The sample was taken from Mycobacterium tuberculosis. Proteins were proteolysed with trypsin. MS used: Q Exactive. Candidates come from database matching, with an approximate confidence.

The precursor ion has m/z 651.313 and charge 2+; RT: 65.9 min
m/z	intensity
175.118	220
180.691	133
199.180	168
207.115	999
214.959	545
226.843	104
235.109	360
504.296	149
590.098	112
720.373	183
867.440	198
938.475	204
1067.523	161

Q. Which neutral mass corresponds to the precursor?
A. The neutral mass is 1300.611 Da, from (m/z − 1.00728) × 2.

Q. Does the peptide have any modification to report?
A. No, there is none to report.

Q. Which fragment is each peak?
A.
| m/z | ion |
|---|---|
| 175.118 | y1 |
| 207.115 | a2 |
| 235.109 | b2 |
| 504.296 | y4 |
| 720.373 | y6 |
| 867.440 | y7 |
| 938.475 | y8 |
| 1067.523 | y9 |

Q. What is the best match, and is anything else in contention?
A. SFEAFTDVVMR
Confidence in the match: 99%
Other possibilities: none in contention

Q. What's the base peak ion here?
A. The ion a2 gives the peak at m/z 207.115; it corresponds to the first 2 residues (SF), charge 1+, minus CO.

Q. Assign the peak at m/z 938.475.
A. The identity of the m/z 938.475 peak is y8: the last 8 residues (AFTDVVMR), charge 1+.

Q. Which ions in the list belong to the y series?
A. y1, y4, y6, y7, y8 and y9.

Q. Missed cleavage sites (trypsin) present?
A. No.